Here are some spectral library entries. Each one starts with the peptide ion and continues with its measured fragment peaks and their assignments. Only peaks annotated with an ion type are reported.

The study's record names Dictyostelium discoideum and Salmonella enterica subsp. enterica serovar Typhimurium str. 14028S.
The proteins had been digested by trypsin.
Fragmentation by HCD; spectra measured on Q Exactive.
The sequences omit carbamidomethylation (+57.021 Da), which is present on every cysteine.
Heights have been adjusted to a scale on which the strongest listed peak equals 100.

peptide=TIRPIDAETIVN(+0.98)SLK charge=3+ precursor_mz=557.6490
102.055/33 "immonium E"
129.102/25 "y1-H2O"
130.086/14 "y1-NH3"
147.112/37 "y1"
159.076/6 "internal DA-CO"
183.149/16 "internal PI-CO"
187.070/6 "internal DA"
187.143/89 "a2"
197.128/4 "b2-H2O"
201.086/5 "internal AE"
211.143/16 "internal PI"
215.138/25 "b2"
260.196/14 "y2"
284.124/7 "internal AET-H2O"
302.134/13 "internal AET"
326.170/11 "internal PID"
347.228/37 "y3"
348.704/13 "b6²⁺"
371.239/19 "b3"
384.223/11 "b7²⁺"
397.208/5 "internal PIDA"
444.248/5 "y4-H2O"
462.254/36 "y4"
482.268/18 "internal RPID"
561.322/100 "y5"
581.372/13 "b5"
674.403/40 "y6"
696.401/93 "b6"
728.897/6 "y13²⁺"
767.438/59 "b7"
775.454/46 "y7"
896.478/46 "b8"
904.491/4 "y8"
979.526/22 "b9-H2O"
ID confidence: very high

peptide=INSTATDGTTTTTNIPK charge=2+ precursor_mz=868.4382
129.102/10 "y1-H2O"
147.111/10 "y1"
173.091/3 "internal TA"
200.138/9 "a2"
202.081/14 "internal NS"
211.106/13 "b2-NH3"
226.154/13 "y2-H2O"
228.133/50 "b2"
244.164/100 "y2"
297.155/13 "b3-H2O"
298.138/5 "b3-NH3"
315.165/16 "b3"
357.247/9 "y3"
374.165/9 "internal NSTA"
398.201/13 "b4-H2O"
469.237/6 "b5-H2O"
471.289/8 "y4"
487.248/3 "b5"
570.283/3 "b6-H2O"
572.339/14 "y5"
673.383/12 "y6"
702.344/6 "y14-H2O²⁺"
774.436/13 "y7"
1033.547/41 "y10"
1148.572/33 "y11"
1249.618/48 "y12"
1320.650/28 "y13"
1508.733/12 "y15"
ID confidence: very high